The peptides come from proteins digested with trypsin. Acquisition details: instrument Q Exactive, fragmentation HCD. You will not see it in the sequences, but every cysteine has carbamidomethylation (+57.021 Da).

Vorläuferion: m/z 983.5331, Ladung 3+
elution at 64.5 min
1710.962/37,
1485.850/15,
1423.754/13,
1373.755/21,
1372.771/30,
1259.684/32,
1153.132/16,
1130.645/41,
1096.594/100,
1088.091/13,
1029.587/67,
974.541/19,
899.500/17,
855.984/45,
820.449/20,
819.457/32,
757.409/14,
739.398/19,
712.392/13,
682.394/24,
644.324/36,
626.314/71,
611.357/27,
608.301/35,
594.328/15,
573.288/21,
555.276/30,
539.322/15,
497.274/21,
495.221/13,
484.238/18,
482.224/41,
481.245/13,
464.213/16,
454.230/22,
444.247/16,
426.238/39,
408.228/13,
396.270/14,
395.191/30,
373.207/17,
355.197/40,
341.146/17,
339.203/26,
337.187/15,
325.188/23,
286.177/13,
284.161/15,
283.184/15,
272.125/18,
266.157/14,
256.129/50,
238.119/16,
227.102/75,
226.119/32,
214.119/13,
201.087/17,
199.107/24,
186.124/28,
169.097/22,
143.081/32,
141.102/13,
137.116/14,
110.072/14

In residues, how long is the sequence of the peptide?
28 residues long.

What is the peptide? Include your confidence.
AAESLTAIPEPASPQLLETPIHASQIQK(+8) [99%]

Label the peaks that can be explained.
y20++ = 1096.594 | internal PE = 227.102 | b7-H2O = 626.314 | y9 = 1029.587 | internal PAS = 256.129 | y15++ = 855.984 | y10 = 1130.645 | internal PEPAS = 482.224 | internal SPQL = 426.238 | y15 = 1710.962 | b7 = 644.324 | y7 = 819.457 | y11 = 1259.684 | b2 = 143.081 | internal PQ = 226.119 | y12 = 1372.771 | b6-H2O = 555.276 | internal PEPA = 395.191 | y5 = 611.357 | internal PQL = 339.203 | internal TP = 199.107 | y6 = 682.394 | b5-H2O = 454.230 | internal PA = 169.097 | b6 = 573.288 | y18-H2O++ = 974.541 | b8-H2O = 739.398 | b3 = 272.125 | internal AE = 201.087 | y16++ = 899.500 | internal SLTA = 373.207 | b4-H2O = 341.146 | y21++ = 1153.132 | internal PAS-H2O = 238.119 | y2 = 283.184 | y5-NH3 = 594.328 | y13 = 1485.850 | b8 = 757.409 | y2-NH3 = 266.157 | y3 = 396.270 | y1-H2O = 137.116 | imm. H = 110.072 | internal LTA = 286.177 | internal PA-CO = 141.102

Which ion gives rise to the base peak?
At m/z 1096.594: y20++, corresponding to the last 20 residues (PEPASPQLLETPIHASQIQK), charge 2+.

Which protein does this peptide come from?
Mediator of DNA damage checkpoint protein 1 (MDC1, Q14676), residues 1763 to 1790.